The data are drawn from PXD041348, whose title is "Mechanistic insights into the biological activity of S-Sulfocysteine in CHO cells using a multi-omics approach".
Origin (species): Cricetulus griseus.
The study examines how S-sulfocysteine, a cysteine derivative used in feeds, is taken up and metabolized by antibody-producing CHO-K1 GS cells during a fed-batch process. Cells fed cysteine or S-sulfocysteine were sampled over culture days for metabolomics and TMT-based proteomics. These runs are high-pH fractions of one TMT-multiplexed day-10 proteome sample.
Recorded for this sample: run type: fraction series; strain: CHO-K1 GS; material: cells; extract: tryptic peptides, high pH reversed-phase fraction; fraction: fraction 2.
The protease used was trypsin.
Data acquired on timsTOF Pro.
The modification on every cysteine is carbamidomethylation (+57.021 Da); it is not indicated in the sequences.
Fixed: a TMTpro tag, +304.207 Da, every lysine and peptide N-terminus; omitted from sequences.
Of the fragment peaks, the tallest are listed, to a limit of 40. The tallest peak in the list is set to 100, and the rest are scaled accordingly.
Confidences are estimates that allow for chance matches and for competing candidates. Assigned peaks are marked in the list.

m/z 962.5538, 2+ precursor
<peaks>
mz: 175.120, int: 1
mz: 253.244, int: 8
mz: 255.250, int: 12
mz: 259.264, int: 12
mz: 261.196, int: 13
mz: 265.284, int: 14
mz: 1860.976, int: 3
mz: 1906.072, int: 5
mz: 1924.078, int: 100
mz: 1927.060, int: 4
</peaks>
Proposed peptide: EEASINLNAINK
Est. probability: 60%
Other possibilities: none of these, 40%
Precursor neutral mass: 1923.093 Da